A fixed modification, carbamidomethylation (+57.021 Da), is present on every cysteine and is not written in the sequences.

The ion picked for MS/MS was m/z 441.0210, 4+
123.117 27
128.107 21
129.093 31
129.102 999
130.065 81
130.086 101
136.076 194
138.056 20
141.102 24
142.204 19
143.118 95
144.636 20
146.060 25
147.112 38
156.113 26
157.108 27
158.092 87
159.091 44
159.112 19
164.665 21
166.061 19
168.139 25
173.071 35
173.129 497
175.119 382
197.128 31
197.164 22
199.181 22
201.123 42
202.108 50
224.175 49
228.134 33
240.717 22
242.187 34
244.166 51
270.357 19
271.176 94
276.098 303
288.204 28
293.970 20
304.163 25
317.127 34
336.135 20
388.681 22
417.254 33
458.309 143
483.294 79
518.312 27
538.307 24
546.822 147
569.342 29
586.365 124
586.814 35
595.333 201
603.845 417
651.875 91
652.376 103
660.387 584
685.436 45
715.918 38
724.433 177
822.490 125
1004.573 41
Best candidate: LSLKLNGGRHVQGILR (0.99)
Molecular formula: C77H137N27O20
Monoisotopic mass: 1760.0533 Da
Share of listed intensity explained: 57%
Bond coverage: 12 of 15
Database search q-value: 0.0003
Organism: Mus musculus
Precursor neutral mass: 1760.055 Da
Interpreted peaks:
- y1-H2O, 157.108
- y1-NH3, 158.092
- a2, 173.129
- y1, 175.119
- b2, 201.123
- internal LN, 228.134
- internal LK, 242.187
- y2-NH3, 271.176
- y2, 288.204
- y4, 458.309
- y13+++, 483.294
- y9++, 518.312
- y10-NH3++, 538.307
- y10++, 546.822
- y5-NH3, 569.342
- y5, 586.365
- y11-NH3++, 595.333
- y11++, 603.845
- y12-NH3++, 651.875
- b12++, 652.376
- y12++, 660.387
- y6, 685.436
- y13-NH3++, 715.918
- y13++, 724.433
- y7, 822.490

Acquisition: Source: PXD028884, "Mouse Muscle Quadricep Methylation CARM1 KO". The biological material was derived from Mus musculus. The sample: material: quadriceps muscle; genotype: CARM1 muscle knockout; extract: monomethyl arginine immunoaffinity enrichment. Protein cleavage by trypsin. Fragmentation by HCD; spectra measured on Q Exactive HF.